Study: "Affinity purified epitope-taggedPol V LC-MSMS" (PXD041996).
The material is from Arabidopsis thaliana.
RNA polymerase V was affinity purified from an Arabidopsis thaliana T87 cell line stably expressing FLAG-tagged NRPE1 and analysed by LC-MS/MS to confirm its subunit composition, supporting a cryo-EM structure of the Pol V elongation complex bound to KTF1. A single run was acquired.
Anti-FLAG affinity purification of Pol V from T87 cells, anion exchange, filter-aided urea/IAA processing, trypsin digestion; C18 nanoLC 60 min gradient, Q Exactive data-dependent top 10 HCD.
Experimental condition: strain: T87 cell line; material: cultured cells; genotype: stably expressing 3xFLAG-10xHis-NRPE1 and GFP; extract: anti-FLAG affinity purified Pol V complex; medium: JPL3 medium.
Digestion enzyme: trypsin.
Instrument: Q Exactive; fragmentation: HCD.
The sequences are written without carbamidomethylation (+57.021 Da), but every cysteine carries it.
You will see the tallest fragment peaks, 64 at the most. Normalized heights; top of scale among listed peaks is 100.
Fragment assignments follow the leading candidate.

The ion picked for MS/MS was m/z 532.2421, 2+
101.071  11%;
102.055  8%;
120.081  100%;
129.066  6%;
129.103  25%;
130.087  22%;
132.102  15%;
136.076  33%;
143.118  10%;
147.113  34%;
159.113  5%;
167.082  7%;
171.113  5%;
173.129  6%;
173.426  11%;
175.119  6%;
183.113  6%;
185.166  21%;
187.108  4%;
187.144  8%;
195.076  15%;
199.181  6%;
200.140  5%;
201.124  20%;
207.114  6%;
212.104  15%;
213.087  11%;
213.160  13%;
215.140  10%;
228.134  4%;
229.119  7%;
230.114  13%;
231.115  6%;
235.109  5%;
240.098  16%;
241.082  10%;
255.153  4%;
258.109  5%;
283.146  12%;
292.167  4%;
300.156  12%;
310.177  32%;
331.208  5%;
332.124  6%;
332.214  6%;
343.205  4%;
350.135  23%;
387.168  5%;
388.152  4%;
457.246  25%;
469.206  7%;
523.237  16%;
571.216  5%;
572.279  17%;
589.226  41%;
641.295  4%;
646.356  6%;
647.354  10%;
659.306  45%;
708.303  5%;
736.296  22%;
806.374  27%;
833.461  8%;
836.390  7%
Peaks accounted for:
mz,ion
147.113,y1 +K
310.177,y2 +Y
457.246,y3 +F
659.306,y5 +SD
806.374,y6 +F
258.109,b2 +QE
129.103,y1-H2O
130.087,y1-NH3
292.167,y2-H2O
641.295,y5-H2O
240.098,b2-H2O
241.082,b2-NH3
387.168,b3-H2O
388.152,b3-NH3
589.226,b5-H2O
736.296,b6-H2O
101.071,a1
230.114,a2
523.237,precursor-H2O^2
207.114,internal FS-CO
235.109,internal FS
332.124,internal FSD-H2O
350.135,internal FSD
102.055,imm E
120.081,imm F
136.076,imm Y
Assignment: QEFSDFYK 99%
PTMs: none
Calculated monoisotopic mass: 1062.4658 Da
Cleavages seen: 5 of 7
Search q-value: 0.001
Order taken from the database: Q1-E2, S4-D5